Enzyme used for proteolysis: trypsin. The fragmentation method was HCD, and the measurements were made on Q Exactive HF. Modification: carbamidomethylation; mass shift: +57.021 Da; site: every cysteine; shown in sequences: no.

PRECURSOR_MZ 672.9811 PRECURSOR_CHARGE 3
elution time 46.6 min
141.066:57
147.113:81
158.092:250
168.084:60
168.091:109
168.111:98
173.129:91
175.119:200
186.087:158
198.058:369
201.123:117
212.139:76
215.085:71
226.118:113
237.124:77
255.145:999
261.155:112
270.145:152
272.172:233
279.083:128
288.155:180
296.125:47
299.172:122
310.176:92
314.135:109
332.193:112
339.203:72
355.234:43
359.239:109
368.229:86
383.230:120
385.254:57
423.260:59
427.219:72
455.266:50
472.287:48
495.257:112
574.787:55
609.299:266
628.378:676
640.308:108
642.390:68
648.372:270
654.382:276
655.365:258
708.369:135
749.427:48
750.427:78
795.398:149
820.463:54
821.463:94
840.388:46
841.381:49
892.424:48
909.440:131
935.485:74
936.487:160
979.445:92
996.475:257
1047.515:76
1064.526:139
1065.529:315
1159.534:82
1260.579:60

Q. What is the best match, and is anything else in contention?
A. NAIDNTQTYSNSVNYANK
P(correct): 0.99

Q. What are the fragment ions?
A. 147.113 (y1), 158.092 (a2), 186.087 (b2), 261.155 (y2), 299.172 (b3), 332.193 (y3), 495.257 (y4), 609.299 (y5), 708.369 (y6), 795.398 (y7), 840.388 (b8-18), 892.424 (y8-17), 909.440 (y8), 979.445 (y9-17), 996.475 (y9), 1159.534 (y10), 1260.579 (y11)
Another precursor seems to contribute: M(+15.99)MEDATPQLYK, charge 2, m/z 671.80; its peaks: 279.083 (b2), 310.176 (y2), 423.260 (y3), 648.372 (y5), 935.485 (y8), 1064.526 (y9)